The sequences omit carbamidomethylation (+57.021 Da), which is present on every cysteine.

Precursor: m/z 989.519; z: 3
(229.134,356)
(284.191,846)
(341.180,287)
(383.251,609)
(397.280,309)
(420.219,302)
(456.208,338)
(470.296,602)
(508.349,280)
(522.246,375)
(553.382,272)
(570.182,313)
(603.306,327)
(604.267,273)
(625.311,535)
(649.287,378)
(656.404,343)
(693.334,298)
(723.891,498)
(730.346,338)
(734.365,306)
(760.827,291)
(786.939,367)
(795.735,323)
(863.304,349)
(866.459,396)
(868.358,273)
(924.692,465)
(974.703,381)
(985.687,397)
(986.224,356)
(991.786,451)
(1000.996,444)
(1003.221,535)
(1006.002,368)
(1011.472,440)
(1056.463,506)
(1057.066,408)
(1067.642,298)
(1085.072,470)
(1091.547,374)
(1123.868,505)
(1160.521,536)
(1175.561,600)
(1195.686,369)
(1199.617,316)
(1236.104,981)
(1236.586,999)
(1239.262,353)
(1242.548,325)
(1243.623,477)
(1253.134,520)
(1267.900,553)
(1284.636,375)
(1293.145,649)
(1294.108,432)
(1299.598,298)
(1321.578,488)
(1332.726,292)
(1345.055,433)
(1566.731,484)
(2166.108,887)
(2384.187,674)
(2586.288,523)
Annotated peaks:
1195.69 y11
1332.73 y12 +H
1006.00 y18++
2384.19 y22
1236.10 y23++ +S
284.19 b3 +VAL
Ranking:
* VALVLSGCGVYDGTEIHEASAILVHLSR (uncertain, 60%)

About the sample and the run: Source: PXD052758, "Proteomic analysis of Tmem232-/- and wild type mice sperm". Derived from Mus musculus. Sample conditions: material: sperm from caudal epididymis; time: 8 weeks old; multiplexed genotypes: Tmem232 knockout and wild type. Protease for the digest: trypsin. Data were collected on timsTOF Pro. Fragment peaks have been charge-reduced to 1+ wherever their charge could be determined.